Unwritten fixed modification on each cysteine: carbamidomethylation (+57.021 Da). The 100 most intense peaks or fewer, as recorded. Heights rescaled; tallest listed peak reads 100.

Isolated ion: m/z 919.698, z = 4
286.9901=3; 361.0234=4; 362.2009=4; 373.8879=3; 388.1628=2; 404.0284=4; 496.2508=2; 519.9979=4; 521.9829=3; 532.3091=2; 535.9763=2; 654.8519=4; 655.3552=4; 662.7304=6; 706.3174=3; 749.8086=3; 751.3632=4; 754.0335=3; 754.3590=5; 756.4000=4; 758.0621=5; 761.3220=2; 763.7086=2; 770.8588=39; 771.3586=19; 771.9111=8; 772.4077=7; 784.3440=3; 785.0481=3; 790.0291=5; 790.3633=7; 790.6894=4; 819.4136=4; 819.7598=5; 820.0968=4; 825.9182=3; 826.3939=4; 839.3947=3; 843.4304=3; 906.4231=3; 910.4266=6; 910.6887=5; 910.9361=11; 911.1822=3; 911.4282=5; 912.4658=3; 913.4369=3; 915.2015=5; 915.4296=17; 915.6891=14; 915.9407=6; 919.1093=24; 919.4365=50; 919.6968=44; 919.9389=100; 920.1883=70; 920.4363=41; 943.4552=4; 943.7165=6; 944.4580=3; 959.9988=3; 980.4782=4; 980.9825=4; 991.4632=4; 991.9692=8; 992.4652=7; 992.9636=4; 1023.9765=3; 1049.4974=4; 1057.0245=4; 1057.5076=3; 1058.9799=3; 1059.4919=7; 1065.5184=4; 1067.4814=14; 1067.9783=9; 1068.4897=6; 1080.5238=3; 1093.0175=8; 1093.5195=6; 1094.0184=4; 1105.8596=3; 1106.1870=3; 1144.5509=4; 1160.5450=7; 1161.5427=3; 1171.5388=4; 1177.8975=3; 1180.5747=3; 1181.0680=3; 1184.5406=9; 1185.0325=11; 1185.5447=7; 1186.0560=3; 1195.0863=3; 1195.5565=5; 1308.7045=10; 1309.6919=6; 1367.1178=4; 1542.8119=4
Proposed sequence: (-17.03)-QLRDWKSQLAVPHPETQDSSTQTDTSHSGITNK
Probability: 90%
Modified residues: cyclisation to pyroglutamate on the N-terminus
Molecular formula: C155H243N47O57
Intensity explained: 24%
Bonds covered: 10 of 32
Organism: Homo sapiens
Order not shown by the fragments: Q1-D4, W5-V11, P12-H13, P14-D18, S19-Q22, D24-T25, H27-S28, G29-I30, T31-K33
Fragment assignments: 919.6968 [prec++++] | 915.4296 [prec-NH3++++] | 1067.4814 [y20++] | 1185.0325 [y22++ M+1] | 1308.7045 [b11] | 1067.9783 [y20++ M+1] | 1184.5406 [y22++] | 771.9111 [b13++] | 772.4077 [b13++ M+1] | 1160.5450 [y11] | 790.3633 [y22+++ M+1] | 1059.4919 [y10] | 915.2015 [prec-H2O++++] | 790.0291 [y22+++] | 826.3939 [y8-NH3] | 756.4000 [y7] | 1057.0245 [b18++] | 655.3552 [b11++ M+1] | 654.8519 [b11++] | 362.2009 [y3] | 1542.8119 [b13] | 1161.5427 [y11 M+1] | 1058.9799 [y20-NH3++] | 843.4304 [y8] | 532.3091 [y5] | 496.2508 [b4]

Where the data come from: The study covers Homo sapiens and Mus musculus. Protease used: trypsin. Data were collected on Q Exactive.